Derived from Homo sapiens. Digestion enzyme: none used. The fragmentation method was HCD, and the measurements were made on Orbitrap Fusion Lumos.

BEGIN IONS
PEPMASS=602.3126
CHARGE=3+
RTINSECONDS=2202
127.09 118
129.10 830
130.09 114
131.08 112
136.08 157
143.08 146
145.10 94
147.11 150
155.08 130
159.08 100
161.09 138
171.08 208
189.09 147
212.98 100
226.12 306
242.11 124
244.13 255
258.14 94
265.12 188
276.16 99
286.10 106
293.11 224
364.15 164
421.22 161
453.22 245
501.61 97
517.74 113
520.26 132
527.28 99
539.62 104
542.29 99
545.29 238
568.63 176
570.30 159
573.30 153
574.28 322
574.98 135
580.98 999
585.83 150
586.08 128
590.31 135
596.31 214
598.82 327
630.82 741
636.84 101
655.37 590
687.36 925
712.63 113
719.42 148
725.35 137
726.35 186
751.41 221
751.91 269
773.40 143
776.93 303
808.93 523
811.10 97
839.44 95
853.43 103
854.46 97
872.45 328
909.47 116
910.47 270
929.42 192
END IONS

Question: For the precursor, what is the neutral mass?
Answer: First m/z − 1.00728, then × 3: 1803.916 Da.

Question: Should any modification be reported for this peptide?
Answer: Affirmative: oxidation on M12.

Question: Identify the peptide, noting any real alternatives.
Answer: STDKLIIENRDM[Oxidation]PRT
Confidence: 0.99

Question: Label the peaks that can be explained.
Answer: {"precursor-64^3": 580.98, "y11^2": 687.36, "y10^2": 630.82, "y11-64^2": 655.37, "y13^2": 808.93, "y10-64^2": 598.82, "y9^2": 574.28, "y13-64^2": 776.93, "y12^2 iso1": 751.91, "y7^2": 453.22, "b5": 545.29, "y12^2": 751.41, "precursor-18^3": 596.31, "b2-18": 171.08, "y7-64^2": 421.22, "y14^3": 573.30, "b10^2": 585.83, "y12-64^2": 719.42, "b2": 189.09, "a2": 161.09, "y4": 520.26, "y8^2": 517.74, "b3-18": 286.10, "y13^3": 539.62, "b5-18": 527.28}